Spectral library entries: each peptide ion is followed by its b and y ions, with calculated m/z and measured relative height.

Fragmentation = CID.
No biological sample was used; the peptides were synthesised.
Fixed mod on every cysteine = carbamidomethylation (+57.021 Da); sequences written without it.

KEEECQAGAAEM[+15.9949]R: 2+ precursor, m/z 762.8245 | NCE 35
650.293 / 100% = y6
721.330 / 100% = y7
1203.495 / 100% = b11
1009.419 / 71% = y9
522.234 / 57% = y4
875.356 / 57% = b7
258.145 / 43% = b2
1003.415 / 43% = b9
1074.452 / 43% = b10
1138.462 / 43% = y10
1267.504 / 43% = y11
1396.547 / 43% = y12
322.154 / 29% = y2
387.187 / 29% = b3
593.271 / 29% = y5
849.388 / 29% = y8
451.197 / 14% = y3
676.261 / 14% = b5
804.319 / 14% = b6

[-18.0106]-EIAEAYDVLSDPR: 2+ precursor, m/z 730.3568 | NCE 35
272.172 / 100% = y2
587.315 / 77% = y5
873.399 / 77% = b8
986.483 / 77% = b9
1073.515 / 60% = b10
474.231 / 49% = y4
801.410 / 48% = y7
964.473 / 48% = y8
1035.510 / 37% = y9
659.304 / 35% = b6
496.240 / 31% = b5
387.199 / 29% = y3
582.780 / 22% = y10(2+)
686.383 / 22% = y6
774.330 / 21% = b7
425.203 / 16% = b4
618.299 / 16% = y11(2+)
1188.542 / 10% = b11
296.160 / 6% = b3
674.841 / 5% = y12(2+)
1164.553 / 3% = y10
1285.595 / 2% = b12
401.209 / 1% = y7(2+)

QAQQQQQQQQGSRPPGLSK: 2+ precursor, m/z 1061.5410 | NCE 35
598.356 / 100% = y6
898.510 / 74% = y9
1524.726 / 43% = b13
1026.569 / 35% = y10
754.457 / 30% = y7
988.488 / 30% = b18(2+)
1154.628 / 30% = y11
1282.686 / 30% = y12
1410.745 / 26% = y13
944.972 / 22% = b17(2+)
961.993 / 22% = y17(2+)
841.489 / 13% = y8
997.512 / 13% = y18(2+)
1538.803 / 13% = y14
769.905 / 9% = y14(2+)
888.430 / 9% = b16(2+)
1224.572 / 9% = b10
840.396 / 4% = b7
1096.513 / 4% = b9
1666.862 / 4% = y15

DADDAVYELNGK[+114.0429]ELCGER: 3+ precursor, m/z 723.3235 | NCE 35
791.370 / 100% = y12(2+)
992.421 / 52% = b9
840.904 / 42% = y13(2+)
991.450 / 40% = y16(2+)
933.936 / 35% = y15(2+)
587.231 / 24% = b6
588.775 / 18% = y9(2+)
876.423 / 18% = y14(2+)
709.838 / 17% = y11(2+)
488.162 / 15% = b5
531.753 / 10% = y8(2+)
645.317 / 9% = y10(2+)
763.340 / 8% = y6
521.214 / 7% = y4
634.298 / 7% = y5
302.098 / 6% = b3
417.125 / 5% = b4
750.294 / 5% = b7
361.183 / 3% = y3
503.243 / 3% = y7(2+)
703.315 / 3% = b12(2+)
879.337 / 3% = b8
824.378 / 2% = b14(2+)
261.110 / 1% = y4(2+)
767.836 / 1% = b13(2+)
904.394 / 1% = b15(2+)
1062.500 / 1% = y8
1106.464 / 1% = b10

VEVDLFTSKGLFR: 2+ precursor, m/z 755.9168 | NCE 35
641.861 / 100% = y11(2+)
955.536 / 85% = y8
808.468 / 65% = y7
620.388 / 42% = y5
492.293 / 37% = y4
707.420 / 37% = y6
534.814 / 31% = y9(2+)
1068.620 / 26% = y9
1183.647 / 22% = y10
592.327 / 20% = y10(2+)
706.383 / 20% = y12(2+)
1282.715 / 12% = y11
443.214 / 11% = b4
703.366 / 11% = b6
229.118 / 8% = b2
556.298 / 8% = b5
478.272 / 6% = y8(2+)
328.187 / 5% = b3
891.446 / 5% = b8
1336.715 / 5% = b12
322.187 / 4% = y2
435.271 / 4% = y3
804.414 / 4% = b7
668.861 / 3% = b12(2+)
1076.562 / 3% = b10
1189.646 / 3% = b11
404.737 / 2% = y7(2+)
510.274 / 2% = b9(2+)
538.785 / 2% = b10(2+)
595.327 / 2% = b11(2+)
1019.541 / 2% = b9

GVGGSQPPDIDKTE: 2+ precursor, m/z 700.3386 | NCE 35
914.447 / 100% = y8
622.294 / 33% = y12(2+)
626.812 / 15% = b13(2+)
492.230 / 14% = y4
486.231 / 12% = b6
908.447 / 12% = b10
605.314 / 8% = y5
817.394 / 7% = y7
1151.569 / 7% = b12
593.783 / 6% = y11(2+)
377.203 / 5% = y3
795.363 / 5% = b9
1023.474 / 5% = b11
249.108 / 4% = y2
457.727 / 4% = y8(2+)
1243.580 / 4% = y12
583.283 / 3% = b7
358.172 / 2% = b5
565.272 / 2% = y10(2+)
671.828 / 2% = y13(2+)
1042.505 / 2% = y9
1129.537 / 2% = y10
1186.559 / 2% = y11
680.336 / 1% = b8
720.341 / 1% = y6

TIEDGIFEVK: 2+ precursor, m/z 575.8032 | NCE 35
936.467 / 100% = y8
807.425 / 18% = y7
215.139 / 16% = b2
522.292 / 12% = y4
692.398 / 10% = y6
629.314 / 6% = b6
246.181 / 4% = y2
375.224 / 4% = y3
459.209 / 4% = b4
525.279 / 4% = y9(2+)
776.383 / 4% = b7
905.425 / 4% = b8
1004.494 / 4% = b9
344.182 / 3% = b3
468.737 / 3% = y8(2+)
635.376 / 3% = y5
516.230 / 2% = b5

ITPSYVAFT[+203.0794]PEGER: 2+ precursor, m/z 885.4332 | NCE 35
778.367 / 100% = y12(2+)
587.278 / 99% = y5
732.393 / 33% = b7
1109.511 / 33% = y8
661.356 / 32% = b6
1038.474 / 26% = y7
1208.579 / 18% = y9
562.287 / 10% = b5
361.183 / 5% = y3
828.891 / 4% = y13(2+)
891.405 / 4% = y6
1183.588 / 3% = b9
1555.728 / 3% = y12
399.224 / 2% = b4
490.226 / 2% = y4
1371.643 / 2% = y10
1458.675 / 1% = y11

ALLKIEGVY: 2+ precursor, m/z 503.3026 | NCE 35
824.524 / 100% = b8
182.081 / 41% = y1
821.477 / 31% = y7
668.434 / 17% = b6
412.766 / 11% = b8(2+)
185.128 / 9% = b2
708.393 / 9% = y6
338.171 / 8% = y3
725.456 / 5% = b7
467.214 / 4% = y4
539.392 / 4% = b5
298.213 / 3% = b3
467.784 / 3% = y8(2+)
281.150 / 2% = y2
411.242 / 2% = y7(2+)
580.298 / 2% = y5

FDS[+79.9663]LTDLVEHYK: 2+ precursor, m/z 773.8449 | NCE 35
675.346 / 100% = y5
576.278 / 91% = y4
642.797 / 80% = y10(2+)
1004.505 / 51% = y8
559.298 / 44% = y9(2+)
788.430 / 44% = y6
903.457 / 41% = y7
1117.589 / 40% = y9
644.233 / 35% = b5
700.792 / 33% = b11(2+)
700.311 / 32% = y11(2+)
759.260 / 30% = b6
447.235 / 25% = y3
310.176 / 18% = y2
430.101 / 18% = b3
619.260 / 17% = b10(2+)
502.756 / 16% = y8(2+)
452.232 / 15% = y7(2+)
971.412 / 14% = b8
263.103 / 11% = b2
1100.455 / 10% = b9
872.344 / 9% = b7
543.185 / 8% = b4
1399.614 / 8% = y11
1400.577 / 7% = b11
1237.514 / 5% = b10
1284.587 / 5% = y10
394.719 / 4% = y6(2+)

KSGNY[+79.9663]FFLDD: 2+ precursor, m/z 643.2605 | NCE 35
576.742 / 100% = b9(2+)
1037.449 / 78% = b8
924.365 / 44% = b7
249.072 / 26% = y2
777.297 / 18% = b6
519.228 / 16% = b8(2+)
630.228 / 15% = b5
509.224 / 13% = y4
362.156 / 10% = y3
656.293 / 7% = y5
462.686 / 6% = b7(2+)
1152.476 / 3% = b9

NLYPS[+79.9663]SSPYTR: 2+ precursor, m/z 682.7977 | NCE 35
974.398 / 100% = y8
391.198 / 59% = b3
569.234 / 23% = y9(2+)
655.249 / 16% = b5
536.283 / 15% = y4
439.230 / 11% = y3
1137.461 / 11% = y9
625.776 / 10% = y10(2+)
228.134 / 7% = b2
487.703 / 7% = y8(2+)
276.167 / 5% = y2
488.250 / 3% = b4
829.313 / 3% = b7
877.345 / 3% = y7
355.677 / 2% = y6(2+)
312.161 / 1% = y5(2+)
623.315 / 1% = y5
742.281 / 1% = b6
1089.429 / 1% = b9
1190.477 / 1% = b10

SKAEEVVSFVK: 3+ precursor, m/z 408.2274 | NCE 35
579.350 / 100% = y5
480.282 / 99% = y4
644.325 / 59% = b6
372.200 / 54% = b7(2+)
322.666 / 51% = b6(2+)
290.179 / 50% = y5(2+)
545.257 / 45% = b5
393.250 / 28% = y3
339.713 / 20% = y6(2+)
273.132 / 12% = b5(2+)
240.644 / 9% = y4(2+)
416.214 / 8% = b4
678.419 / 7% = y6
147.113 / 6% = y1
538.785 / 6% = b10(2+)
216.134 / 5% = b2
504.274 / 5% = y9(2+)
743.393 / 5% = b7
246.181 / 4% = y2
197.128 / 3% = y3(2+)
489.251 / 3% = b9(2+)
568.322 / 1% = y10(2+)

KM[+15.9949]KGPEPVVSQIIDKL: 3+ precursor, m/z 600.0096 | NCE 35
769.916 / 100% = b14(2+)
712.403 / 75% = b13(2+)
556.340 / 65% = y10(2+)
655.860 / 55% = b12(2+)
816.483 / 52% = y7
442.239 / 48% = b8(2+)
833.963 / 48% = b15(2+)
835.463 / 47% = y15(2+)
915.551 / 43% = y8
491.773 / 40% = b9(2+)
535.289 / 39% = b10(2+)
687.349 / 39% = b6
488.308 / 23% = y4
375.224 / 18% = y3
761.946 / 15% = y14(2+)
260.197 / 14% = y2
1111.672 / 13% = y10
729.451 / 12% = y6
344.178 / 11% = b6(2+)
982.539 / 6% = b9
392.705 / 5% = b7(2+)
558.307 / 5% = b5
669.387 / 5% = y12(2+)
784.402 / 5% = b7
883.471 / 5% = b8
1069.571 / 5% = b10
1014.619 / 4% = y9
276.138 / 3% = b2
404.233 / 3% = b3
458.279 / 3% = y8(2+)
507.813 / 3% = y9(2+)
408.745 / 2% = y7(2+)
461.254 / 2% = b4
620.861 / 1% = y11(2+)